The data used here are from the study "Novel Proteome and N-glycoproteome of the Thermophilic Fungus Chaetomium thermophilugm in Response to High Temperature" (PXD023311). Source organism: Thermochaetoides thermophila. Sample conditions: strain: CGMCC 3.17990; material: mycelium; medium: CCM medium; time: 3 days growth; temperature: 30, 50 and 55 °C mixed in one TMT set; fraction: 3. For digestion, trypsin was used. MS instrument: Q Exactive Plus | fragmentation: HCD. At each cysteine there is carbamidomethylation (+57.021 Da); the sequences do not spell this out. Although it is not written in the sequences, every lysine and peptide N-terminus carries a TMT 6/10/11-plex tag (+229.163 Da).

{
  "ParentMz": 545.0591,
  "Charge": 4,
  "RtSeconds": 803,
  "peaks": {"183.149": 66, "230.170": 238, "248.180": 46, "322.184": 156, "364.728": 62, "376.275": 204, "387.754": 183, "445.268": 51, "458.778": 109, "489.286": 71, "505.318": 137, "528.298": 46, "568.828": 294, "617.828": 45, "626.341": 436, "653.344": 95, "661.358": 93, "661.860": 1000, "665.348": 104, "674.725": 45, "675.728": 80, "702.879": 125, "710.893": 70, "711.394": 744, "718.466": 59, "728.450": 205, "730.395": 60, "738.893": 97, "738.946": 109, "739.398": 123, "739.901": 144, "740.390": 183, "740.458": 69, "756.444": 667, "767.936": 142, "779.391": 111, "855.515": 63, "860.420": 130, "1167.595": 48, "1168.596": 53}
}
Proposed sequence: ATSGPIVADKNCEK
P(correct): 0.99
Modified residues: only the fixed ones; Precursor error: -2.6 ppm; Bonds covered: 10 of 13; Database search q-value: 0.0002; Source protein: proteasome endopeptidase complex (CTHT_0054640, G0SBS7); Residues: 49-62
Peaks accounted for:
661.860,y7++
711.394,y8++
756.444,b6+
626.341,y6++
568.828,y5++
230.170,cleaved tag
728.450,a6+
376.275,y1+
767.936,y9++
505.318,y2+
702.879,y8-NH3++
779.391,y4+
665.348,y3+
653.344,y7-NH3++
489.286,b3+
855.515,b7+
528.298,b4-H2O+
617.828,y6-NH3++